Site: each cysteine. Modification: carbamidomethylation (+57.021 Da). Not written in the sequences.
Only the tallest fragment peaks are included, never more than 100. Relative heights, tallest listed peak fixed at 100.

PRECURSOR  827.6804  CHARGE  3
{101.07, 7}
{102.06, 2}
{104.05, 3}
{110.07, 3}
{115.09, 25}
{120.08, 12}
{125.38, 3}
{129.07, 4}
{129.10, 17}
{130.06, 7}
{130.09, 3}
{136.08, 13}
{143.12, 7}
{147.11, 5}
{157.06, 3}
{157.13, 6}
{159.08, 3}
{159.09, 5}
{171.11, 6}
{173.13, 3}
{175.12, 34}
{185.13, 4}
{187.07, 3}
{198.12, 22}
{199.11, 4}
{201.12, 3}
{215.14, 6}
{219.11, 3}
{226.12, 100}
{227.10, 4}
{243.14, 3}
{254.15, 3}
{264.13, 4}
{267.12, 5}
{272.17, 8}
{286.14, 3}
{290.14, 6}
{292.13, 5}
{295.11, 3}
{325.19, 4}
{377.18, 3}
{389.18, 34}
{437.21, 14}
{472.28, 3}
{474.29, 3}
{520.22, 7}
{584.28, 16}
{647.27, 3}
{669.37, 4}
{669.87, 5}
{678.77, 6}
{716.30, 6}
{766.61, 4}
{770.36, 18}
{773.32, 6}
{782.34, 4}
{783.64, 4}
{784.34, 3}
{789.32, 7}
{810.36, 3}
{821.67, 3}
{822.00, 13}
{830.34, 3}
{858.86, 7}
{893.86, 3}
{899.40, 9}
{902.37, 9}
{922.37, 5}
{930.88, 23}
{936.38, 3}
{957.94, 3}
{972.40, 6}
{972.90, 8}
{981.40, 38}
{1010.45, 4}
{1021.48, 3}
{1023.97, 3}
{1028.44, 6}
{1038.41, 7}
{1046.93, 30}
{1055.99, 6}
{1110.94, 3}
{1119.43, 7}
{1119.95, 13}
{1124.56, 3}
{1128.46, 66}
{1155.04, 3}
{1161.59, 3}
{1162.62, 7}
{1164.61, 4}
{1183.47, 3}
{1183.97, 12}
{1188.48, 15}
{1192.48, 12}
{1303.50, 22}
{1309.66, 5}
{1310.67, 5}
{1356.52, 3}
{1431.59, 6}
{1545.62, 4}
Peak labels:
immonium Q	101.07
immonium E	102.06
immonium M	104.05
immonium F	120.08
immonium Y	136.08
int. TG	159.08
immonium W	159.09
y1+	175.12
a2+	198.12
y3++	219.11
b2+	226.12
int. NK	243.14
int. QY-CO	264.13
int. YM-CO	267.12
y2+	290.14
int. QY	292.13
int. YM	295.11
b3+	389.18
y3+	437.21
b4+	520.22
y4+	584.28
b12++	647.27
y10++	716.30
y5+	770.36
y11++	773.32
parent-H2O+++	821.67
parent-NH3+++	822.00
y12++	830.34
y13++	858.86
y14-NH3++	893.86
y6+	899.40
y14++	902.37
y15-NH3++	922.37
y15++	930.88
b9+	936.38
y16-H2O++	972.40
y16-NH3++	972.90
y16++	981.40
y7+	1028.44
y17-NH3++	1038.41
y17++	1046.93
y18-NH3++	1119.95
y18++	1128.46
y19-H2O++	1183.47
y19-NH3++	1183.97
y8+	1188.48
y19++	1192.48
y9+	1303.50
y10+	1431.59
y11+	1545.62
Possible identities:
1. PQYMTGSGNNKDCEEWFFDR	secure, 99%
PTMs: only the fixed ones; Monoisotopic mass: 2480.0161 Da; Precursor error: +1.3 ppm; Intensity explained: 73%; Bonds covered: 19 of 19; Stretches of unproven order: none

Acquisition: Sample origin: Marchantia polymorpha. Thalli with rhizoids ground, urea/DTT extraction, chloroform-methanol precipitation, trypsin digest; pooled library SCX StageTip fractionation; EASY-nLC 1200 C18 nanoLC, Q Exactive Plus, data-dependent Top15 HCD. Sample conditions: run type: fraction series; material: thallus with rhizoids; pooled conditions: Tak-1, Tak-2, Mpfer-1, Mpmri-1; extract: strong cation exchange fractionation; fraction: SCX fraction 8. The protease here was trypsin. For these measurements the instrument was Q Exactive Plus and fragmentation was done by HCD.